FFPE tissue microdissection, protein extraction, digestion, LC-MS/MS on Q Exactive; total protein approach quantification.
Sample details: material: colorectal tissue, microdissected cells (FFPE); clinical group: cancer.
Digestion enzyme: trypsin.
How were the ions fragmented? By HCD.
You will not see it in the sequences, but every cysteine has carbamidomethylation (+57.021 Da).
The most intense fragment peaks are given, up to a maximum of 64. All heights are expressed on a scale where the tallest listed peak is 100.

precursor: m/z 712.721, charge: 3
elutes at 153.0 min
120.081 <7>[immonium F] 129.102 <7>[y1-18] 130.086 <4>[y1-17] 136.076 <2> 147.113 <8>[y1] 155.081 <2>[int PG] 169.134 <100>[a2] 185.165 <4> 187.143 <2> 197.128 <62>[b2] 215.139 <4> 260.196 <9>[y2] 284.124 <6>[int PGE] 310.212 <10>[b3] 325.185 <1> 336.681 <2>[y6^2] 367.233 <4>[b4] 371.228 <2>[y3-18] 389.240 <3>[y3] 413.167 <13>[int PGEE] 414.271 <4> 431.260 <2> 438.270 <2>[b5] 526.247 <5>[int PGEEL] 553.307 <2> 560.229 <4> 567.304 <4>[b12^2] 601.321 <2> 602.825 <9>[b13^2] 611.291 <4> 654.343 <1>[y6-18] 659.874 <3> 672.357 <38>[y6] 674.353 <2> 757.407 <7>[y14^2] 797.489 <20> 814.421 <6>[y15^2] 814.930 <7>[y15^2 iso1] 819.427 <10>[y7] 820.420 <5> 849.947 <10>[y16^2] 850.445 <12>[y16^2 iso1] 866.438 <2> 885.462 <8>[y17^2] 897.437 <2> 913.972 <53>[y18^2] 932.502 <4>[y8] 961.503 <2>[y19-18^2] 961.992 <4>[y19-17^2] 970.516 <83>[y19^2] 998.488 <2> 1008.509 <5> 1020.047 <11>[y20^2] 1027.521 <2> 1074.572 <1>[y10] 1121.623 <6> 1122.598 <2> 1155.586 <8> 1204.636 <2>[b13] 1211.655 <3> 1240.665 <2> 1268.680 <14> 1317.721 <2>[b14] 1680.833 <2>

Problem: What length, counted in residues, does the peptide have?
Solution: A total of 21 residues.

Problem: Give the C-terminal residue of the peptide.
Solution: It is lysine (K).

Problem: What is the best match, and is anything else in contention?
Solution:
1. PVLGAANPARDAALFPGEELK (0.99)

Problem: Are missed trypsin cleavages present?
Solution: 1 found, after R10.

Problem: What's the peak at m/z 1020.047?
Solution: Identity of m/z 1020.047: y20^2 - the last 20 residues (VLGAANPARDAALFPGEELK), charge 2+.

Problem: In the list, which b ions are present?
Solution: b2, b3, b4, b5, b12, b13 and b14.